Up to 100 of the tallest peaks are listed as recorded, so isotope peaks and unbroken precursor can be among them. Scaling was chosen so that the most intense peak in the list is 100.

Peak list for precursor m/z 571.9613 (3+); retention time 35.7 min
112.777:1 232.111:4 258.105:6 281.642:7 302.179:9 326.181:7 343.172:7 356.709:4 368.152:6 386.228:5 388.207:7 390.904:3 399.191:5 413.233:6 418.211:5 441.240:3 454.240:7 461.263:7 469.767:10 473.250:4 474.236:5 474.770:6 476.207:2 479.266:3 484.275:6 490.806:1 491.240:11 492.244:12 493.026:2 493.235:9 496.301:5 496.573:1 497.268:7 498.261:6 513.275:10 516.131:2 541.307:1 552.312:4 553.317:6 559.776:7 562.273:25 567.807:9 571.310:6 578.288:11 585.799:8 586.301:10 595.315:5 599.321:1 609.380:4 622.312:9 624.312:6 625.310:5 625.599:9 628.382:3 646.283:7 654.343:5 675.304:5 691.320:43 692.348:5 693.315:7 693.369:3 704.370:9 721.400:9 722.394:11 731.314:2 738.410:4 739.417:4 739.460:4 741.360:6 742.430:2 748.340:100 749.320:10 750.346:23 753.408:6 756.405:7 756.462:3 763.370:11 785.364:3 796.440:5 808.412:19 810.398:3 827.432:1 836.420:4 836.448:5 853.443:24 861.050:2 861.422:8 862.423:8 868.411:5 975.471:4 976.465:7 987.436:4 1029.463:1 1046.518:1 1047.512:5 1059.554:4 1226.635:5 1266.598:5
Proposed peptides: {"TKNQPVANIGEAMQGR": 0.90}
Modifications: none
Chemical formula: C70H120N24O24S
Share of listed intensity explained: 41%
Protein's organism: Flavobacterium johnsoniae
Neutral mass: 1712.862 Da
Assigned peaks: y5++ = 281.642; b3-H2O = 326.181; y3-NH3 = 343.172; b4-H2O = 454.240; b9-H2O++ = 474.770; y4 = 491.240; int(PVANIG) = 552.312; y5 = 562.273; b11-H2O++ = 567.807; y6 = 691.320; b7-H2O = 721.400; b7-NH3 = 722.394; y7-NH3 = 731.314; b7 = 739.417; y7 = 748.340; b8-NH3 = 836.420; b8 = 853.443; y8 = 861.422; y8 13C = 862.423; y9 = 975.471; y10-NH3 = 1029.463; y10 = 1046.518

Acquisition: The sample comes from Flavobacterium johnsoniae. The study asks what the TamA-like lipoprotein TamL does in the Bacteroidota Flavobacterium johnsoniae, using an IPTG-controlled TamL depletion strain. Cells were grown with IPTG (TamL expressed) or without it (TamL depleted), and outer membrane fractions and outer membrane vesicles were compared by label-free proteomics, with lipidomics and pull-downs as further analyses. Conditions of this sample: medium: CYE medium. The digesting enzyme was trypsin. Spectra from timsTOF Pro.